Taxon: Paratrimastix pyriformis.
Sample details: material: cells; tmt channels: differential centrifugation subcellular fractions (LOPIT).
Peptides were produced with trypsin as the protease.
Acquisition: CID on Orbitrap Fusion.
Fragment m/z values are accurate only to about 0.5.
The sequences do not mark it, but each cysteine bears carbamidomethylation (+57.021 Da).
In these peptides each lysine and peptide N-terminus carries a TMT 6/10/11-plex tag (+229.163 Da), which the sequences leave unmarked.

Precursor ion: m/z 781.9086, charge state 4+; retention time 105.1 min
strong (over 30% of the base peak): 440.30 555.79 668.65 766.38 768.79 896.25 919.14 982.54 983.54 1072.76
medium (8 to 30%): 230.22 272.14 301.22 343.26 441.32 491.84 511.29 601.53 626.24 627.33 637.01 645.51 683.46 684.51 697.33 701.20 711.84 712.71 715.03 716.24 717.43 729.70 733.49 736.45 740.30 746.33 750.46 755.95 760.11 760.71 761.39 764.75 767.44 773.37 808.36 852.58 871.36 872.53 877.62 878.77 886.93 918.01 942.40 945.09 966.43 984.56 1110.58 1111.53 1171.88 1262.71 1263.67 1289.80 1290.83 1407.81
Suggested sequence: LPDQTPTPPLPAASSSPQPAASSADAPAPR
Match confidence: 99%
PTMs: only the fixed ones
Precursor error: +0.4 ppm
Intensity explained: 44%
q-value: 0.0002
Measured neutral mass: 3123.605 Da
Order not fixed by the main ion series: L1-Q4, T5-T7, P8-L10, P11-S15, P17-Q18, P19-A20, A26-A28, P29-R30
What each peak is: 272.14 is y2 | 343.26 is b1 or y3 | 440.30 is y4 or b2 | 511.29 is y5 | 555.79 is y12++ | 626.24 is y6 | 627.33 is y6 isotope | 668.65 is y14++ | 683.46 is b4 | 684.51 is b4 isotope | 697.33 is y7 | 711.84 is y15++ | 766.38 is b5-H2O or y8-H2O | 871.36 is y9 | 942.40 is y10 | 982.54 is b7 | 983.54 is b7 isotope | 1110.58 is y12 | 1111.53 is y12 isotope | 1289.80 is b10 | 1290.83 is b10 isotope